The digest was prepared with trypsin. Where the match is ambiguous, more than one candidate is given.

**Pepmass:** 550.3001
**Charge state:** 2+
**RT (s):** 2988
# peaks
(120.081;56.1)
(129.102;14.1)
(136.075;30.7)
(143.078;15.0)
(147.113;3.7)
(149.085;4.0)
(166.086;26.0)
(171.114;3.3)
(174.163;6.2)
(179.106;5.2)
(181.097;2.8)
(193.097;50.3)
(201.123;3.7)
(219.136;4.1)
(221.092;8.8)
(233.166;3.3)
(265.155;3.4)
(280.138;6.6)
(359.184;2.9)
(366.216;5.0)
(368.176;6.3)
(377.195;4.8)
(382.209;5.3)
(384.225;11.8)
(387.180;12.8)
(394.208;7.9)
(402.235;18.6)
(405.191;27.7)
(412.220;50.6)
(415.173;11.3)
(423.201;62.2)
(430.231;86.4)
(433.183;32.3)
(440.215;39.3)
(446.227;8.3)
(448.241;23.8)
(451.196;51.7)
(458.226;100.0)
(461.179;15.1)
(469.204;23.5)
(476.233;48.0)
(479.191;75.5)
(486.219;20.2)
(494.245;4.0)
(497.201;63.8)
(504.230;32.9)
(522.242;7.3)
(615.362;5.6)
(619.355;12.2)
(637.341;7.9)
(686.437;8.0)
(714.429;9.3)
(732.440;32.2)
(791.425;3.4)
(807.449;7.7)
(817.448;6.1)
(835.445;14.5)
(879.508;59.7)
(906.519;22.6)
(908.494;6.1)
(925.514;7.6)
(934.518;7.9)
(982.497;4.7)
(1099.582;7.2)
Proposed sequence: GYFIRPTVF (prob. 99%)
Molecular formula: C55H78N12O12 | Calculated monoisotopic mass: 1098.5862 Da | Precursor error: -0.5 ppm | Share of listed intensity explained: 26% | Cleavages seen: 6 of 8 | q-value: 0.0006 | Specificity: one end was not made by the enzyme
Identified fragments: imm(F) 120.08 | imm(Y) 136.08 | y1 166.09 | a2 193.10 | b2 221.09 | y2 265.16 | y5 619.36 | b5 637.34 | y6-H2O 714.43 | y6 732.44 | a7 807.45 | b7 835.45 | y7 879.51 | a8 906.52 | b8 934.52